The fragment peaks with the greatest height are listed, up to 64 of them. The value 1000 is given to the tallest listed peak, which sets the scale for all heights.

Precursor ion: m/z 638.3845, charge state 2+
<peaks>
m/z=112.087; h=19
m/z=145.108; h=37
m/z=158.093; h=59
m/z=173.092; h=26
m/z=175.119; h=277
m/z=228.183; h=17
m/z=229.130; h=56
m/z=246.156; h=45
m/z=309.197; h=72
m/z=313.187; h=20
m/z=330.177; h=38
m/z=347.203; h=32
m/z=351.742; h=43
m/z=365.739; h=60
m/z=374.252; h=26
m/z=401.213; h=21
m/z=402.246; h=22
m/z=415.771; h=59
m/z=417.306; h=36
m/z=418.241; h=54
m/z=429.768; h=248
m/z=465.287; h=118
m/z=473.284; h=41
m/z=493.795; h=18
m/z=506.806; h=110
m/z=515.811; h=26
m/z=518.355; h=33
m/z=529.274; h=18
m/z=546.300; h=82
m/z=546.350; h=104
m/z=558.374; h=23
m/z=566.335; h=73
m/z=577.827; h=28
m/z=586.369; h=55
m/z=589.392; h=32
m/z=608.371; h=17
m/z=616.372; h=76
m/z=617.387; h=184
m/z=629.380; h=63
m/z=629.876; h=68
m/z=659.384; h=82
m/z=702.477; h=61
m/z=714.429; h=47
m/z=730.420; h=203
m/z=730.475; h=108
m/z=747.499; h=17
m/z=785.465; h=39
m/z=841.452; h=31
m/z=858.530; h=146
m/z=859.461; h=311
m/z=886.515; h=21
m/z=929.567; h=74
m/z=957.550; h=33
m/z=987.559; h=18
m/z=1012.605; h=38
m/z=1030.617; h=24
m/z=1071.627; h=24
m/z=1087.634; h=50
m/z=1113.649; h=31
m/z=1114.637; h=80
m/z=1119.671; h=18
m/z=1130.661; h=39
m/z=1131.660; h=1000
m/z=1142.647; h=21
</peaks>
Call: [iTRAQ4plex]-K[iTRAQ4plex]EAIQATAR
Match probability: 99%
Modifications: an iTRAQ 4-plex tag on the N-terminus and an iTRAQ 4-plex tag on K1; Molecular formula: C49[13C]6H98N16[15N]2O16; Intensity explained: 59%; Backbone bonds with an ion: 8 of 8; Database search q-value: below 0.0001; Observed mass: 1274.754 Da; Residues whose order the peaks leave open: none
Fragment ions: y(1) = 175.12 | y(2) = 246.16 | y(3) = 347.20 | y(4) = 418.24 | y(5) = 546.30 | y(6) = 659.38 | y(7) = 730.42 | y(8) = 859.46 | b(1) = 417.31 | b(2) = 546.35 | b(3) = 617.39 | b(4) = 730.48 | b(4)++ = 365.74 | b(5) = 858.53 | b(5)++ = 429.77 | b(6) = 929.57 | b(6)++ = 465.29 | b(7) = 1030.62 | b(7)++ = 515.81 | y(1)-NH3 = 158.09 | y(2)-NH3 = 229.13 | y(3)-NH3 = 330.18 | y(4)-NH3 = 401.21 | y(5)-NH3 = 529.27 | y(8)-H2O = 841.45 | b(7)-H2O = 1012.61 | b(7)-H2O++ = 506.81 | a(2) = 518.36 | a(3) = 589.39 | a(4) = 702.48 | prec-H2O++ = 629.38 | prec-NH3++ = 629.88 | int(AT) = 173.09 | int(AIQ) = 313.19 | imm(R-NH3) = 112.09 | tag ion = 145.11

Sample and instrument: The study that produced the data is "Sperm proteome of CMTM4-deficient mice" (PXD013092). The analysed material came from Mus musculus. The sample: material: sperm; itraq mix: Cmtm4 knockout and wild type. The proteins underwent trypsin digestion. MS used: Q Exactive.